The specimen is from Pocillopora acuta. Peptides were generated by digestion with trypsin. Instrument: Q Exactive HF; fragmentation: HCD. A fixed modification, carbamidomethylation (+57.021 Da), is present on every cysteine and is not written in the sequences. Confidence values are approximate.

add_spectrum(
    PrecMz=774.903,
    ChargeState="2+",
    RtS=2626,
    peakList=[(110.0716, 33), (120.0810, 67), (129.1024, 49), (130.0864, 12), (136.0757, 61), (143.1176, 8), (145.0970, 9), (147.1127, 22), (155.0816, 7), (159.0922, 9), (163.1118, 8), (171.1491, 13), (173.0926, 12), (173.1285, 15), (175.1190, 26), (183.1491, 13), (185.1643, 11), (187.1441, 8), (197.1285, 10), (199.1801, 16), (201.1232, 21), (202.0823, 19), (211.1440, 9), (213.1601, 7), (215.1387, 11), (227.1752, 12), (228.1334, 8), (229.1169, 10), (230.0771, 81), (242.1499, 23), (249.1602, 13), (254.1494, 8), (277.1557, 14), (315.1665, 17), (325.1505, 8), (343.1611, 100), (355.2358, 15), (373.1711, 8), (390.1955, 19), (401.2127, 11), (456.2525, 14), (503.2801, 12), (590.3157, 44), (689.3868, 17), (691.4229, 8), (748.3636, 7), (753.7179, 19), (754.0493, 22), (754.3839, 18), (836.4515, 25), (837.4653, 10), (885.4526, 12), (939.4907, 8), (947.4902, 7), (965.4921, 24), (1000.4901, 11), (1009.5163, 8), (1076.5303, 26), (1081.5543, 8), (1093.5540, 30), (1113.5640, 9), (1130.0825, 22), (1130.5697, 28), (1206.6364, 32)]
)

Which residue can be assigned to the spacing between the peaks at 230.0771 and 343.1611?
The residue mass of leucine or isoleucine (L/I) is 113.0841, which matches the gap of 113.0840.

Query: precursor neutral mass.
The neutral mass is 1547.791 Da, from (m/z − 1.00728) × 2.

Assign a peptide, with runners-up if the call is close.
NDIIQEFVSLNEK (confident)

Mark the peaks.
m/z 343.1611: b3
m/z 230.0771: b2
m/z 120.0810: immonium F
m/z 129.1024: y1-H2O
m/z 590.3157: y5
m/z 1206.6364: y10
m/z 1093.5540: y9
m/z 1076.5303: y9-NH3
m/z 836.4515: y7
m/z 965.4921: y8
m/z 242.1499: int. IQ
m/z 147.1127: y1
m/z 201.1232: int. SL
m/z 202.0823: a2
m/z 390.1955: y3
m/z 689.3868: y6
m/z 315.1665: a3
m/z 199.1801: int. II-CO
m/z 355.2358: int. IIQ
m/z 173.1285: int. SL-CO
m/z 130.0864: y1-NH3
m/z 503.2801: y4
m/z 227.1752: int. II
m/z 229.1169: int. DI
m/z 325.1505: b3-H2O
m/z 228.1334: int. LN
m/z 373.1711: y3-NH3
m/z 947.4902: y8-H2O

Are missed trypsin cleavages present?
Count: 0.

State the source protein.
Uncharacterized protein (pdam_00014282, A0A3M6V481, Pocillopora damicornis), residues 42 to 54 (shared; other genes: 1).

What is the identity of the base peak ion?
The ion b3 accounts for m/z 343.1611: the first 3 residues (NDI), charge 1+.